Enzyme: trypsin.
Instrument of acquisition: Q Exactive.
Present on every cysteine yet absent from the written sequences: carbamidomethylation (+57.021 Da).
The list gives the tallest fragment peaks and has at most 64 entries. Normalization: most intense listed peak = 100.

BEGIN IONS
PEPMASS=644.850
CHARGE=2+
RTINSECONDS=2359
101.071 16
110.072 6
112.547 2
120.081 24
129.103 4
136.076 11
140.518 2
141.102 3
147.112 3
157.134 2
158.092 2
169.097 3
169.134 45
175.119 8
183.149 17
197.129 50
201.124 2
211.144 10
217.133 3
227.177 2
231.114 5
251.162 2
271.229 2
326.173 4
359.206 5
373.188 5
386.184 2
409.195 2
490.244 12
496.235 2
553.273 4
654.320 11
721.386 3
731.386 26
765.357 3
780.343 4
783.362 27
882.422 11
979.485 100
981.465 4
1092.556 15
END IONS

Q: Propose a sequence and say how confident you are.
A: VPLPVETYSQR (confidence 99%)

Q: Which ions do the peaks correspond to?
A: imm(Q) = 101.071; imm(Y) = 136.076; y1-NH3 = 158.092; a2 = 169.134; y1 = 175.119; int(PL-CO) = 183.149; b2 = 197.129; int(PL) = 211.144; int(PVE) = 326.173; y3-NH3 = 373.188; y8++ = 490.244; y4 = 553.273; y5 = 654.320; y6-H2O = 765.357; y6 = 783.362; y7 = 882.422; y8 = 979.485; y9 = 1092.556

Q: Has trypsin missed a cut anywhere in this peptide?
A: No site was missed.

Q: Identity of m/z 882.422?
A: m/z 882.422 corresponds to y7, i.e. the last 7 residues (VETYSQR), charge 1+.

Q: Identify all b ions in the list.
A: b2.